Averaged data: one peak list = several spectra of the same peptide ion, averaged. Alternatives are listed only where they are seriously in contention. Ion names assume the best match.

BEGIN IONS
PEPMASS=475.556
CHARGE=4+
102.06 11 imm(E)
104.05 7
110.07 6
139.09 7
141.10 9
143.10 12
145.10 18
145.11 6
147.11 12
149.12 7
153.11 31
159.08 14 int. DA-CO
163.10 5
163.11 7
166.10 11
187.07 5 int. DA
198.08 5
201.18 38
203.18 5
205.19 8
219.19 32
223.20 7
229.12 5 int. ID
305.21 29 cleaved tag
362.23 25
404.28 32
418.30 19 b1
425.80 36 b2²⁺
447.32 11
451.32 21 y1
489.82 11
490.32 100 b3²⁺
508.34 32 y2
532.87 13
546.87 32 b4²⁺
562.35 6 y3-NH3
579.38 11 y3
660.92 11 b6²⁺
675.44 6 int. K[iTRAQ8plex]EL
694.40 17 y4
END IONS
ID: [iTRAQ8plex]-LK[iTRAQ8plex]ELIDAGK[iTRAQ8plex] (confident, 99%)
Residues whose order the peaks leave open: none

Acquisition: Species sampled: Escherichia coli. The peptide ions were fragmented by HCD.